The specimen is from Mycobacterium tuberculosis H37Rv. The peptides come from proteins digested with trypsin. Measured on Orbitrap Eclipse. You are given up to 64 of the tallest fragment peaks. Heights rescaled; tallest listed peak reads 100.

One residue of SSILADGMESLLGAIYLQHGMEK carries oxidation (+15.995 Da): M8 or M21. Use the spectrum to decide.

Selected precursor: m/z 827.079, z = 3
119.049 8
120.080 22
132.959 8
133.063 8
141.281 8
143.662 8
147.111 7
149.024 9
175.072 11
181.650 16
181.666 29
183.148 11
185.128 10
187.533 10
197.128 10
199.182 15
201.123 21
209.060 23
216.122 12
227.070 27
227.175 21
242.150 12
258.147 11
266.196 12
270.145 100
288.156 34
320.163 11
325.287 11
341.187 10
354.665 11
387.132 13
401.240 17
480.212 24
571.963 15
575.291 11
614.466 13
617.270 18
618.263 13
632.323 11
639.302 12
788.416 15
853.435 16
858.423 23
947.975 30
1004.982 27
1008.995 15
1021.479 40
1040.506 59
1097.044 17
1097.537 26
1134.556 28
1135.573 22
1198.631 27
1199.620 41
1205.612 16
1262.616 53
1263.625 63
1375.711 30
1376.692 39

M21 accounts for y8 at 1021.479, y11 at 1262.616 and y12 at 1375.711, which M8 cannot do. Site = M21; peptide = SSILADGMESLLGAIYLQHGM[Oxidation]EK.

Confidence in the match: 99%
Fragment assignments:
m/z 147.111: y1
m/z 480.212: y4
m/z 617.270: y5
m/z 858.423: y7
m/z 1021.479: y8
m/z 1134.556: y9
m/z 1205.612: y10
m/z 1262.616: y11
m/z 1375.711: y12
m/z 788.416: y14++
m/z 175.072: b2
m/z 288.156: b3
m/z 401.240: b4
m/z 258.147: y2-H2O
m/z 1198.631: y11-CH4SO
m/z 270.145: b3-H2O
m/z 1199.620: b12-H2O
m/z 242.150: internal LGA
m/z 1263.625: y11 13C